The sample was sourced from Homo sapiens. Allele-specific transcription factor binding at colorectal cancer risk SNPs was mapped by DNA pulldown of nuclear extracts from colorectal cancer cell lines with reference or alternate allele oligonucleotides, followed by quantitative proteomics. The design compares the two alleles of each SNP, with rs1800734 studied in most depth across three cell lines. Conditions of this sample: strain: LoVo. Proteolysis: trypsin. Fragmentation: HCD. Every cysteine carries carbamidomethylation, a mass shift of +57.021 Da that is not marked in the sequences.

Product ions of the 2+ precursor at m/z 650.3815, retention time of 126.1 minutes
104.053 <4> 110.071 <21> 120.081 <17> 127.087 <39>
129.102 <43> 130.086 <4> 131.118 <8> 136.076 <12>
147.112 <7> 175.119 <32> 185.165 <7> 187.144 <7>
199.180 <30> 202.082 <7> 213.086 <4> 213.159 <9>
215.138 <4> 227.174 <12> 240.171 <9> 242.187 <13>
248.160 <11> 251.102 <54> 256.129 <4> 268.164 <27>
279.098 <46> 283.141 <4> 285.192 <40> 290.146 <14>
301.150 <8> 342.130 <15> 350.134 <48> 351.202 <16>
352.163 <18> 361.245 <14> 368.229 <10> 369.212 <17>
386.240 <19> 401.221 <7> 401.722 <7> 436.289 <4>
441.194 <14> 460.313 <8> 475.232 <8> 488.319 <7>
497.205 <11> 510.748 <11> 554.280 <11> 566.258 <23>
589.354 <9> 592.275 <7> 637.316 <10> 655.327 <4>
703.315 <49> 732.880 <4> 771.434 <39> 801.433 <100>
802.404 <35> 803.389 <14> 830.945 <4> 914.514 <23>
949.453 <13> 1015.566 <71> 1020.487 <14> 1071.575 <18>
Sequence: (+43.01)-LKTLPDEVLTK (prob. 98%)
Mods: carbamylation on the N-terminus
Chemical formula: C58H102N14O19
Mass error: +3.0 ppm
Matched intensity: 39%
Bond coverage: 8 of 10
From protein: Apoptosis inhibitor 5 (API5, Q9BZZ5)
Location: 159-169
Protein's organism: Homo sapiens
Precursor neutral mass: 1298.748 Da
Order not fixed by the main ion series: L1-K2, P5-D6
Fragment annotation:
- 129.102: a1
- 130.086: y1-NH3
- 147.112: y1
- 248.160: y2
- 268.164: b2-NH3
- 285.192: b2
- 342.130: int PDE
- 361.245: y3
- 368.229: b3-H2O
- 369.212: b3-NH3
- 386.240: b3
- 401.221: y7++
- 441.194: int PDEV
- 460.313: y4
- 554.280: int PDEVL
- 589.354: y5
- 655.327: int PDEVLT
- 801.433: y7
- 914.514: y8
- 1015.566: y9